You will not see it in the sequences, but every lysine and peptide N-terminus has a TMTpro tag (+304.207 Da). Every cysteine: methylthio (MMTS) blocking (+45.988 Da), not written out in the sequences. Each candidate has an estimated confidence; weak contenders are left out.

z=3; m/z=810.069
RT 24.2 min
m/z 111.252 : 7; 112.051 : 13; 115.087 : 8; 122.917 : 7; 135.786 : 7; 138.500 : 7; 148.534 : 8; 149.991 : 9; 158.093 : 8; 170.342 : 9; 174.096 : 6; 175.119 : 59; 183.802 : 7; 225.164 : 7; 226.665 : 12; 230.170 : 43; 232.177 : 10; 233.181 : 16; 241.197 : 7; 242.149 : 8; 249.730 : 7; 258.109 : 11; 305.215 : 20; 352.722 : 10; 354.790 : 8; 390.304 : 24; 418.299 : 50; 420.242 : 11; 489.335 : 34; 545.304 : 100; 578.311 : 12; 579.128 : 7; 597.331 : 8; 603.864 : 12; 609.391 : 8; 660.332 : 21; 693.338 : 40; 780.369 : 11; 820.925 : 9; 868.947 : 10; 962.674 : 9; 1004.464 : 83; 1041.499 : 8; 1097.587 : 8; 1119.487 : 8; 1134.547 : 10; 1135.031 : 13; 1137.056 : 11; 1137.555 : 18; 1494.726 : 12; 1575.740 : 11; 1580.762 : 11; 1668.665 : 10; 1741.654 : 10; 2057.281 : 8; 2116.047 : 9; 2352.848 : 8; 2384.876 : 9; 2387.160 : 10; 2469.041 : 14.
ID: GTDDSPKDSQEDLQER
Posterior probability: 0.99
PTMs: only the fixed ones
Explained intensity: 38%
Neutral mass: 2427.185 Da
Order not fixed by the main ion series: G1-D3, P6-K7, S9-E11, L13-E15
Fragment matches: y1-NH3 158.093, y1 175.119, whole tag 305.215, y4 545.304, b3 578.311, y5 660.332, b4 693.338, b5 780.369, y8 1004.464, y9 1119.487

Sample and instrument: The sample was sourced from Homo sapiens. Sample details: strain: LNCaP; material: nuclear lysate. Enzymatic digestion was performed using trypsin. Instrument: Orbitrap Exploris 480 (fragmentation by HCD).